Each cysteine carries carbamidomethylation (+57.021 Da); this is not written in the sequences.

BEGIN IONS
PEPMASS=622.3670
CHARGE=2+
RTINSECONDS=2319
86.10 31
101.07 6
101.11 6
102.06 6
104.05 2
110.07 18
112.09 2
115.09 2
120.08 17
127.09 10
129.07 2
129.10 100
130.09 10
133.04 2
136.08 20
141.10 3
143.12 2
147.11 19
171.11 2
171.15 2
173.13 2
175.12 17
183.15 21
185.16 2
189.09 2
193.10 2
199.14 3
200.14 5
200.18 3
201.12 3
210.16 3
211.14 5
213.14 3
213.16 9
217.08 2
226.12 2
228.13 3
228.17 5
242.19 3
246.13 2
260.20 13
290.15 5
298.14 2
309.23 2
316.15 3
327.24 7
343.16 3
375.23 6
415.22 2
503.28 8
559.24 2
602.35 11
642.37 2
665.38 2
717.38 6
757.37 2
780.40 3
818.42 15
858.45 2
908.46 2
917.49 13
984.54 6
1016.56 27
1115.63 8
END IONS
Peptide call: KVVVTDVGADLK
Conf.: near certain, 99%
Close rivals: none
Mods: none
Chemical formula: C55H98N14O18
Precursor error: +0.9 ppm
Explained intensity: 63%
Bonds covered: 10 of 11
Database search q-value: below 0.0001
Protein: Staphylococcal nuclease domain-containing protein 1 (DPMN_051193, A0A9D4CJC2)
Position in protein: 680-691
Observed mass: 1242.719 Da
Peak assignments:
86.10	imm. L/I
101.11	a1
129.10	y1-H2O
130.09	y1-NH3
147.11	y1
200.18	a2
210.16	b2-H2O
211.14	b2-NH3
228.13	int(VGA)
228.17	b2
242.19	y2-H2O
260.20	y2
298.14	int(VTD-H2O)
309.23	b3-H2O
316.15	int(VTD)
327.24	b3
343.16	int(DVGA)
375.23	y3
415.22	int(VVTD)
503.28	y5
602.35	y6
717.38	y7
818.42	y8
917.49	y9
984.54	b10
1016.56	y10
1115.63	y11

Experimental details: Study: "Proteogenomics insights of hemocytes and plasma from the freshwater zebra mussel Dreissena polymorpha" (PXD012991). Derived from Dreissena polymorpha. The protease used was trypsin. The instrument was Q Exactive.